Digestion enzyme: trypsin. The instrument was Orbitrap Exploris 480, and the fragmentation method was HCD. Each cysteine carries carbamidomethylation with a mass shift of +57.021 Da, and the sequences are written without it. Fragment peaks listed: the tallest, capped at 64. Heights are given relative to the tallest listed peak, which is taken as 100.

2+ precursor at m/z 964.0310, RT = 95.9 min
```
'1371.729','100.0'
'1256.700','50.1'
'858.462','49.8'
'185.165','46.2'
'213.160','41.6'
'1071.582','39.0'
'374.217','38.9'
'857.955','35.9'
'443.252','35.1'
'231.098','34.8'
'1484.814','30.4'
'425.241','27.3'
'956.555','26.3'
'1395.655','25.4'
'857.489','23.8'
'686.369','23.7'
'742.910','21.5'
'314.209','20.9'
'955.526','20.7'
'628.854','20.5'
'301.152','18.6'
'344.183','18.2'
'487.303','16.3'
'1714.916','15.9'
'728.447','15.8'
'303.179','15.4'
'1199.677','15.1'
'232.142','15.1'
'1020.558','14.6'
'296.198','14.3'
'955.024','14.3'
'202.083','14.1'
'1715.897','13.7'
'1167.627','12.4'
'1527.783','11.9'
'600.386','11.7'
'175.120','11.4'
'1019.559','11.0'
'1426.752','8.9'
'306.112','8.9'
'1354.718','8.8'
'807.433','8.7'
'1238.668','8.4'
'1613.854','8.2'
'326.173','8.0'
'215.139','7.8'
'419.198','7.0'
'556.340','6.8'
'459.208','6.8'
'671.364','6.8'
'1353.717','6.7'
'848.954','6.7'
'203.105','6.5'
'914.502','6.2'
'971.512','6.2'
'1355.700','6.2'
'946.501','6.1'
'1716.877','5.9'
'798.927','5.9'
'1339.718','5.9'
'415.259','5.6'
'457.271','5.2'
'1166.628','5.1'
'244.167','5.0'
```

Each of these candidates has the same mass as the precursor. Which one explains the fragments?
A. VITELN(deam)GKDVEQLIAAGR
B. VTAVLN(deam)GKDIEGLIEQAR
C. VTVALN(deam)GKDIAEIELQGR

A, peptide VITELN(deam)GKDVEQLIAAGR. The number of matched b and y ions is 28 for A, 3 for B and 3 for C.

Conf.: 0.99
Peak labels: 175.12 y(1), 232.14 y(2), 303.18 y(3), 374.22 y(4), 487.30 y(5), 600.39 y(6), 728.45 y(7), 857.49 y(8), 956.56 y(9), 1071.58 y(10), 1199.68 y(11), 1256.70 y(12), 628.85 y(12)++, 1371.73 y(13), 686.37 y(13)++, 1484.81 y(14), 742.91 y(14)++, 1613.85 y(15), 807.43 y(15)++, 1714.92 y(16), 857.96 y(16)++, 914.50 y(17)++, 213.16 b(2), 314.21 b(3), 443.25 b(4), 556.34 b(5), 671.36 b(6), 971.51 b(9), 1353.72 y(13)-H2O, 848.95 y(16)-H2O++, 296.20 b(3)-H2O, 425.24 b(4)-H2O, 185.17 a(2), 415.26 a(4), 955.02 precursor-H2O++, 955.53 precursor-NH3++, 203.11 internal-TE-CO, 215.14 internal-IT, 231.10 internal-TE, 301.15 internal-N(deam)GK, 326.17 internal-ITE-H2O, 344.18 internal-ITE, 457.27 internal-ITEL, 459.21 internal-TELN(deam), 858.46 y(16)++ isotope, 1354.72 y(13)-H2O isotope